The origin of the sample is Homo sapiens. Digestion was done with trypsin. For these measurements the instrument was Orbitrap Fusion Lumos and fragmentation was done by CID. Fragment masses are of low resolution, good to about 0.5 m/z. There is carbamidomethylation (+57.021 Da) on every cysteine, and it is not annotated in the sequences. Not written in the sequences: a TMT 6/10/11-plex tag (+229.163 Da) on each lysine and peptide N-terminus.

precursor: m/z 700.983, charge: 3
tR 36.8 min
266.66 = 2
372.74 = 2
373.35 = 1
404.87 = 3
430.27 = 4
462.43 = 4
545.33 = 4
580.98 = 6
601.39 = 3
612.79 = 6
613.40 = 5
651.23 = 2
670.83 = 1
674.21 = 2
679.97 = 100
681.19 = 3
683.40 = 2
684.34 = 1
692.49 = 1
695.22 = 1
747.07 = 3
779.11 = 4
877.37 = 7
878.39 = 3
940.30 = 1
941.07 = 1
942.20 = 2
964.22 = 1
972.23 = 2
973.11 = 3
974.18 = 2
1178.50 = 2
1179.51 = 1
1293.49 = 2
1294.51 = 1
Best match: AEDCGDWDDM[Oxidation]EKR
Estimated confidence: 99%
Mods: oxidation on M10
Chemical formula: C80[13C]8H135N21[15N]2O32S2
Calculated mass: 2099.9294 Da
Share of listed intensity explained: 26%
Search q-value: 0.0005
Protein match: Beta/gamma crystallin domain-containing protein 1 (CRYBG1, Q9Y4K1)
Position in protein: 400-412
Species: Homo sapiens
Measured neutral mass: 2099.927 Da
Order taken from the database: A1-E2, C4-D6, W7-D8, M10-E11, K12-R13
Identified fragments:
ion	m/z
y(2)++	266.66
y(4)++	404.87
y(5)++	462.43
y(7)++	612.79
y(10)++	779.11
b(2)	430.27
b(3)	545.33
b(6)	877.37
b(8)	1178.50
b(9)	1293.49
b(8)-H2O++	580.98
b(6) isotope	878.39
b(8) isotope	1179.51
b(9) isotope	1294.51